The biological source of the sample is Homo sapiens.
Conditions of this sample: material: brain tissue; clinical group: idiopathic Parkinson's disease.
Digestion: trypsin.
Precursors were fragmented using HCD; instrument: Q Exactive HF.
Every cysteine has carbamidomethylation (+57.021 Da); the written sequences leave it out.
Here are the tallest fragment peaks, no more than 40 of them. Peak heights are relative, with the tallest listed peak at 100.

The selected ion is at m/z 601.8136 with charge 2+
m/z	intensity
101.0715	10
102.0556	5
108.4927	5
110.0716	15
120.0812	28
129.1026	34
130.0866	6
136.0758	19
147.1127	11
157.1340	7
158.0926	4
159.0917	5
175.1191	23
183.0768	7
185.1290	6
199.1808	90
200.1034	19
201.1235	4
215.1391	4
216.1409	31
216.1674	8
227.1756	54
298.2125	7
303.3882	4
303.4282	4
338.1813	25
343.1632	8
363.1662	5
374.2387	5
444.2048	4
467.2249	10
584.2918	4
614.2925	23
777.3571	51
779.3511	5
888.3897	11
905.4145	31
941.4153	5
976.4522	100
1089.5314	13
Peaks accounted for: [(175.1191, "y1"), (338.1813, "y2"), (467.2249, "y3"), (614.2925, "y4"), (777.3571, "y5"), (905.4145, "y6"), (976.4522, "y7"), (1089.5314, "y8"), (227.1756, "b2"), (298.2125, "b3"), (158.0926, "y1-NH3"), (888.3897, "y6-NH3"), (444.2048, "y6-H2O++"), (199.1808, "a2"), (157.1340, "internal-LA-CO"), (185.1290, "internal-LA"), (200.1034, "internal-AQ"), (363.1662, "internal-AQY"), (101.0715, "imm. Q"), (102.0556, "imm. E"), (120.0812, "imm. F"), (136.0758, "imm. Y")]
Peptide candidates:
#1 LLAQYFEYR (99%)
PTMs: none
Molecular formula: C58H83N13O15
Calculated monoisotopic mass: 1201.6132 Da
Error: -0.4 ppm
Protein match: Clavesin-2 (CLVS2, Q5SYC1)
Taxon: Homo sapiens
Precursor neutral mass: 1201.613 Da
Order not shown by the fragments: none